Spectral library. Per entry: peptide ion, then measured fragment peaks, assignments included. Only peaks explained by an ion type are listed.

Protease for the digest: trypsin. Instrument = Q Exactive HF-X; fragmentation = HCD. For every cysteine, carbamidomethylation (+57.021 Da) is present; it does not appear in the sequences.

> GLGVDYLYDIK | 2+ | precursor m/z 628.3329
'143.118','100' = a2+
'129.102','63' = y1-H2O+
'136.076','57' = imm(Y)
'171.113','40' = b2+
'228.134','34' = b3+
'147.112','31' = y1+
'929.458','30' = y7+
'260.197','22' = y2+
'1085.546','19' = y9+
'130.086','17' = y1-NH3+
'392.182','15' = int(DYL)
'814.435','14' = y6+
'538.288','11' = y4+
'375.225','11' = y3+
Assignment confidence: 99%

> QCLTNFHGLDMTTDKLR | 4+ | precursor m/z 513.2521
'584.764','100' = b10-H2O++
'632.377','92' = y5+
'531.327','79' = y4+
'272.067','66' = b2-NH3+
'643.826','66' = y11++
'416.296','64' = y3+
'733.418','62' = y6+
'175.120','62' = y1+
'360.155','50' = int(LDM)
'550.607','42' = y14+++ 13C
'575.301','42' = y10++
'288.202','37' = y2+
'200.140','36' = y3-NH3++
'367.212','35' = y6++
'432.734','33' = y7++
'1149.592','29' = y10+
'599.252','28' = b5-H2O+
'550.274','28' = y14+++
'508.750','27' = parent-H2O++++
Assignment confidence: 99%

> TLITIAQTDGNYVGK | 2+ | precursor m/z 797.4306
'215.139','100' = b2+
'187.144','84' = a2+
'1052.498','53' = y10+
'136.075','48' = imm(Y)
'411.259','45' = b4-H2O+
'129.102','33' = y1-H2O+
'1266.624','26' = y12+
'204.134','22' = y2+
'1165.574','20' = y11+
'147.113','20' = y1+
'328.223','19' = b3+
'981.454','18' = y9+
'637.326','16' = y6+
'429.272','15' = b4+
'964.431','15' = y9-NH3+
'130.087','11' = y1-NH3+
'197.128','10' = b2-H2O+
'186.124','9' = y2-H2O+
'752.356','9' = y7+
'524.341','9' = b5-H2O+
'310.212','9' = b3-H2O+
'1035.472','8' = y10-NH3+
'466.265','7' = y4+
'1249.597','7' = y12-NH3+
Assignment confidence: 99%

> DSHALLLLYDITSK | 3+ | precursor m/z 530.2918
'637.330','100' = b6+
'726.368','77' = y6+
'524.246','66' = b5+
'136.076','64' = imm(Y)
'750.410','48' = b7+
'411.163','47' = b4+
'563.304','46' = y5+
'335.191','35' = y3+
'839.452','30' = y7+
'147.113','26' = y1+
'448.274','26' = y4+
'234.144','24' = y2+
'129.102','21' = y1-H2O+
'340.125','15' = b3+
'609.335','13' = a6+
'130.086','12' = y1-NH3+
'110.071','10' = imm(H)
'619.315','10' = b6-H2O+
'722.415','9' = a7+
'392.180','8' = int(LYD)
'732.403','8' = b7-H2O+
'197.128','7' = int(IT-H2O)
'215.138','7' = int(IT)
'279.095','7' = int(YD)
Assignment confidence: 99%

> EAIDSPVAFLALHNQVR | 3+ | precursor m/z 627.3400
'837.466','100' = y7+
'201.087','84' = b2+
'653.346','83' = y5+
'173.092','81' = a2+
'682.893','77' = y12++
'950.558','66' = y8+
'766.430','65' = y6+
'1097.624','63' = y9+
'1168.646','60' = y10+
'268.165','59' = int(PVA)
'516.291','49' = y4+
'183.077','44' = b2-H2O+
'783.922','43' = y14++
'584.830','41' = y10++
'726.404','40' = y13++
'175.118','39' = y1+
'296.160','18' = b3-H2O+
'549.322','17' = y9++
'674.381','16' = y12-NH3++
'355.195','14' = int(SPVA)
Assignment confidence: 99%

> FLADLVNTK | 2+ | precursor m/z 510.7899
'120.081','100' = imm(F)
'86.097','70' = imm(L/I)
'233.164','45' = a2+
'760.416','21' = y7+
'72.081','12' = imm(V)
'129.102','12' = y1-H2O+
'261.159','12' = b2+
'362.205','10' = y3+
'147.112','8' = y1+
'574.356','8' = y5+
'461.273','6' = y4+
'84.081','6' = imm(K-NH3)
'300.155','5' = int(LAD)
'873.500','5' = y8+
'130.086','4' = y1-NH3+
'689.382','4' = y6+
'248.160','3' = y2+
'87.056','3' = imm(N)
'74.061','3' = imm(T)
'216.098','2' = int(NT)
'88.040','2' = imm(D)
'399.223','2' = int(ADLV)
Assignment confidence: 99%